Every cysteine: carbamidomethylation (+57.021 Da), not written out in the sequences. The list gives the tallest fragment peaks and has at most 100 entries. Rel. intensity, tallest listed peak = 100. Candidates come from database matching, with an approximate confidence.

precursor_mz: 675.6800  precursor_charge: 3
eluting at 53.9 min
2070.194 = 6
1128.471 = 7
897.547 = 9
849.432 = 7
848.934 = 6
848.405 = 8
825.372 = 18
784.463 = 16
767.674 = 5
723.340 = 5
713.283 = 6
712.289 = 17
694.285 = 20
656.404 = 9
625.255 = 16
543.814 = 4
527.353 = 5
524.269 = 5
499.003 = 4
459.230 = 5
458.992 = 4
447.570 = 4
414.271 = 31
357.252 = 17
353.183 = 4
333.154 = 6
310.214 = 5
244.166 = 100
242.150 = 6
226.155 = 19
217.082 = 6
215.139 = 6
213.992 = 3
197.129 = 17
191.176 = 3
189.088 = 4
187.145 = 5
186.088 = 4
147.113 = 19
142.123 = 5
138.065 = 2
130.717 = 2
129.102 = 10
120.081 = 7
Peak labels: y1-H2O (129.10), y1 (147.11), ES-CO internal (189.09), ES internal (217.08), y2-H2O (226.16), LQ internal (242.15), y2 (244.17), y3 (357.25), y4 (414.27), y5 (527.35), b6 (625.26), y6 (656.40), b7-H2O (694.29), b7 (712.29), y7 (784.46), b8 (825.37), y8 (897.55), b11 (1128.47)
Best candidate: HSVDGESLSSELQQ(+0.98)LGLPK
Reliability: 80%
Alternative assignments: HSVDGESLSSELQ(+0.98)QLGLPK, probability 5%
Same sequence; the site is what is uncertain.

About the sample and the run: Sample origin: Homo sapiens. The peptides come from proteins digested with trypsin. The method of fragmentation was HCD.